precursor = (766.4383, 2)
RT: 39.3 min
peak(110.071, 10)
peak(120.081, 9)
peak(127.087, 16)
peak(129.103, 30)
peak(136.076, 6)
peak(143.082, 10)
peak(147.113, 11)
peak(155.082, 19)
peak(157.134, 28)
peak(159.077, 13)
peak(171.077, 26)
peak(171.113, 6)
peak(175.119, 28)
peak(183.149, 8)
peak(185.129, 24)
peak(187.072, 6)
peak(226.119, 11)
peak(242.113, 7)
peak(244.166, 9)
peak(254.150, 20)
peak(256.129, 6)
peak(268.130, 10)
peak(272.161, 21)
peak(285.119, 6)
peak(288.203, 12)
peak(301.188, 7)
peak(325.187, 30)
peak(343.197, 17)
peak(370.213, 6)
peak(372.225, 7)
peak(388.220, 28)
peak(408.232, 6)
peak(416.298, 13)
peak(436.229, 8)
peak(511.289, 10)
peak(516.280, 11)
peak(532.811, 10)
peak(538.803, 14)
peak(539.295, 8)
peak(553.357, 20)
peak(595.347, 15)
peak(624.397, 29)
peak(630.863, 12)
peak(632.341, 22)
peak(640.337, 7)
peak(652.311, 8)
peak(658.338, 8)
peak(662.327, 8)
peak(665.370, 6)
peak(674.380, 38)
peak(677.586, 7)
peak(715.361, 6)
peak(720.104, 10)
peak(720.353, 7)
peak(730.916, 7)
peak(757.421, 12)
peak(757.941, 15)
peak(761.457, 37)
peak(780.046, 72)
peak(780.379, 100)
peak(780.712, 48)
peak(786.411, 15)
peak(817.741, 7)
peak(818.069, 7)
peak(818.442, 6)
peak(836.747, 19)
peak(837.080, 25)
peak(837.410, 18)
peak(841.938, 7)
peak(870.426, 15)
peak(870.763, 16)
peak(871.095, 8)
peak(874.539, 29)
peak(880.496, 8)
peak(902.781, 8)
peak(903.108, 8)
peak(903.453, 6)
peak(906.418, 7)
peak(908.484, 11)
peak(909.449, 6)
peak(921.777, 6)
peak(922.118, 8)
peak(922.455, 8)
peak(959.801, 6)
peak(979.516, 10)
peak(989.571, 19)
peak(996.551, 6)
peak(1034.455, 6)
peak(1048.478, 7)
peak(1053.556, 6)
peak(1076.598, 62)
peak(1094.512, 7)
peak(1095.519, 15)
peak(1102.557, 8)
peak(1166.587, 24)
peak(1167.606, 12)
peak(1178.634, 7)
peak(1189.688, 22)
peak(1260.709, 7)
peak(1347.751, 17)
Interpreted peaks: y1 +R (175.119) | y2 +L (288.203) | y3 +K (416.298) | y4 +H (553.357) | y5 +A (624.397) | y6 +H (761.457) | y7 +L (874.539) | y8 +D (989.571) | y9 +S (1076.598) | y9^2 (538.803) | y10 +L (1189.688) | y10^2 (595.347) | y11 +A (1260.709) | y11^2 (630.863) | y12 +S (1347.751) | y12^2 (674.380) | y13^2 +L (730.916) | b2 +AL (185.129) | b3 +S (272.161) | b4 +A (343.197) | b7 +LSD (658.338) | b9 +LH (908.484) | b10 +A (979.516) | y12-18^2 (665.370) | b3-18 (254.150) | b4-18 (325.187) | b7-18 (640.337) | a2 (157.134) | a3 (244.166) | a9 (880.496) | imm. H (110.071)
Matches:
#1 ALSALSDLHAHKLR: secure, 99%
Calculated mass: 1530.8631 Da | Explained intensity: 39% | Cleavages seen: 13 of 13 | Source protein: Hemoglobin subunit alpha (HBA1, P69905) | Position in protein: 80-93 | Measured neutral mass: 1530.862 Da | Specificity: one end was not made by the enzyme | Residues whose order the peaks leave open: none

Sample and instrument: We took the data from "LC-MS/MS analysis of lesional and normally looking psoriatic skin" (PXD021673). The sample was prepared from Homo sapiens. Sample details: material: healthy skin; clinical group: healthy volunteer. The protein sample was treated with trypsin for digestion. Measured on Q Exactive (HCD).